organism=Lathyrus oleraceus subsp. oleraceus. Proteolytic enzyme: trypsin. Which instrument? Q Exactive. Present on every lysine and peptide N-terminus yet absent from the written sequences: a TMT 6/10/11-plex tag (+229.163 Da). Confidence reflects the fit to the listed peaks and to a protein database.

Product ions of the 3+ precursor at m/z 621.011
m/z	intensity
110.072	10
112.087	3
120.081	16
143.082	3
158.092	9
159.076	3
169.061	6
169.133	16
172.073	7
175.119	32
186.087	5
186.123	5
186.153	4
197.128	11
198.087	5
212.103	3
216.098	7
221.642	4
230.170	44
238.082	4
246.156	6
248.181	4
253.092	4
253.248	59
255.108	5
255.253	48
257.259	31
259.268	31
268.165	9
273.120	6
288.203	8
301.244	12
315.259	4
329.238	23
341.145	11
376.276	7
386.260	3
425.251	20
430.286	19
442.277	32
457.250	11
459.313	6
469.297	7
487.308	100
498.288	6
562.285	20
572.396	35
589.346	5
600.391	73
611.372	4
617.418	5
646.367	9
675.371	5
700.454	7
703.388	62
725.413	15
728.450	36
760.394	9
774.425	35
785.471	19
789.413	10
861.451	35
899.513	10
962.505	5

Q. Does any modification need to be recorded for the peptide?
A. No, nothing to report.

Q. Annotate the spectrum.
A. {"112.09": "imm R-NH3", "120.08": "imm F", "158.09": "y1-NH3", "159.08": "internal TG", "169.13": "internal PV-CO", "172.07": "internal GN", "175.12": "y1", "186.09": "internal QG", "197.13": "internal PV", "198.09": "internal NT-H2O", "216.10": "internal NT", "221.64": "y4^2", "230.17": "tag ion", "246.16": "y2", "255.11": "internal GNT-H2O", "268.17": "internal PVA", "273.12": "internal GNT", "301.24": "a1", "329.24": "b1", "425.25": "y4-NH3", "430.29": "b2", "442.28": "y4", "459.31": "a3", "469.30": "b3-H2O", "487.31": "b3", "572.40": "a4", "589.35": "y5", "600.39": "b4", "646.37": "y6", "700.45": "a5", "703.39": "y7", "728.45": "b5", "774.43": "y8", "785.47": "b6", "861.45": "y9", "899.51": "b7", "962.51": "y10"}

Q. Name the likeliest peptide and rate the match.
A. VTGIQGNTSAGGFPVAR
How sure: 0.99

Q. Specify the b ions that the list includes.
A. b1, b2, b3, b4, b5, b6 and b7.